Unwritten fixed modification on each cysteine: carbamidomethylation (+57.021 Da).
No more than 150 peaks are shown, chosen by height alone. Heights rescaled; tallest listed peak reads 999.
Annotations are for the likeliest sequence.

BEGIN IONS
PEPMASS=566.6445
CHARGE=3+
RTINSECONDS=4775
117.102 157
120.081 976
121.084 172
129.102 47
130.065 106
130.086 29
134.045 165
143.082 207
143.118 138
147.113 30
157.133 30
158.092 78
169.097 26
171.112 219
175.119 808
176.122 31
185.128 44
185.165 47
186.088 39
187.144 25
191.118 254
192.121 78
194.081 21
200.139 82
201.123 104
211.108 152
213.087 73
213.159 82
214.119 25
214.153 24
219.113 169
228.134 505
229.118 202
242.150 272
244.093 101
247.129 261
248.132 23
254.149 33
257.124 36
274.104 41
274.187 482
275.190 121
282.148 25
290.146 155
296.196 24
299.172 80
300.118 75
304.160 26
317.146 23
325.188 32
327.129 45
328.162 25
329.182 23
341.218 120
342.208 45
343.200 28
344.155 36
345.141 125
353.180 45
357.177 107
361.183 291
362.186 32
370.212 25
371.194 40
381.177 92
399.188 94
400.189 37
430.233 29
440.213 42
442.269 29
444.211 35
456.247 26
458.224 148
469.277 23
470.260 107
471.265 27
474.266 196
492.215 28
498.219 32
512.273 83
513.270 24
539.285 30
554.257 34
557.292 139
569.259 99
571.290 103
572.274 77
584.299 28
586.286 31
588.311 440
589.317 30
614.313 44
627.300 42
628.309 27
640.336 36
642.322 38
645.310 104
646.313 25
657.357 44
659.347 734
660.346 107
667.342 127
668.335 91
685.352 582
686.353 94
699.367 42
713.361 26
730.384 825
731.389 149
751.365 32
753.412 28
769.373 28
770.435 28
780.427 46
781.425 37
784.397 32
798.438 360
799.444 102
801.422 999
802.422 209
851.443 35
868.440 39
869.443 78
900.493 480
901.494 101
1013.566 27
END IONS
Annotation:
y8 801.422
y7 730.384
y1 175.119
y6 659.347
b7 685.352
b2 228.134
y9 900.493
y5 588.311
b8 798.438
y3 361.183
internal QI 242.150
internal VA 171.112
y8 13C 802.422
internal AA 143.082
y4 474.266
y2 290.146
b2-NH3 211.108
y7 13C 731.389
internal QITD 458.224
b5 557.292
internal VA-CO 143.118
b7-H2O 667.342
internal TDGA 345.141
b3 341.218
y6 13C 660.346
internal DGAI 357.177
b8 13C 799.444
y9 13C 901.494
internal DGA 244.093
b7 13C 686.353
a2 200.139
internal IV 213.159
internal ANL 299.172
y1-NH3 158.092
internal IV-CO 185.165
b8-H2O 780.427
b6 614.313
internal AI 185.128
a7 657.357
internal TDG 274.104
internal AN 186.088
y6-NH3 642.322
b8-H2O 13C 781.425
y3-NH3 344.155
internal AAN 257.124
internal QIT-H2O 325.188
y3 13C 362.186
y8-NH3 784.397
y1 13C 176.122
b5-H2O 539.285
y5 13C 589.317
internal AI-CO 157.133
b4 442.269
internal QIT 343.200
y10 1013.566
y7-NH3 713.361
internal AAAN 328.162
internal AANL 370.212
internal AAA 214.119
internal QI-CO 214.153
Possible identities: {"VQITDGAIVAAANLADR": 0.99}
Modifications: none; Calculated monoisotopic mass: 1696.9108 Da; Mass error: +0.5 ppm

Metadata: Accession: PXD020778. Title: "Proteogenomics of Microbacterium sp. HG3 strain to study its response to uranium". Derived from Microbacterium sp. Sample details: strain: HG3. Digestion of the proteins employed trypsin. Spectra from Q Exactive HF.